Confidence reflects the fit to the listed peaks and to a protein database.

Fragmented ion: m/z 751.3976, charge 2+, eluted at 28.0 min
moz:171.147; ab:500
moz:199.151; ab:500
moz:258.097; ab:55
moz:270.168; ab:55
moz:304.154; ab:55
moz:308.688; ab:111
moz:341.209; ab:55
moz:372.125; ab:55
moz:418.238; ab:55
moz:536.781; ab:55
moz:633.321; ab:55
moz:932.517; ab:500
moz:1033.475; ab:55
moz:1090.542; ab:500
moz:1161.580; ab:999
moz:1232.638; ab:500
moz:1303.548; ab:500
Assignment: VVAAAGTGELTVEER
Conf.: 99%
Formula: C63H108N18O24
Monoisotopic mass: 1500.7784 Da
Error: +1.5 ppm
Share of listed intensity explained: 71%
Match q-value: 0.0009
Source protein: 14-3-3 domain-containing protein (QYE76_031041, A0AAD8VJX1)
Protein positions: 34-48
Organism: Lolium multiflorum
Precursor neutral mass: 1500.781 Da
Stretches of unproven order: T7-L10, T11-E13, E14-R15
Explained peaks:
1161.580 → y11
171.147 → a2
199.151 → b2
1090.542 → y10
1232.638 → y12
304.154 → y2
341.209 → b4
536.781 → y10-H2O²⁺
633.321 → y5
1033.475 → y9

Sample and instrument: The sample derives from Lolium multiflorum. Recorded for this sample: material: root. Protease used: trypsin. Data acquired on TripleTOF 6600.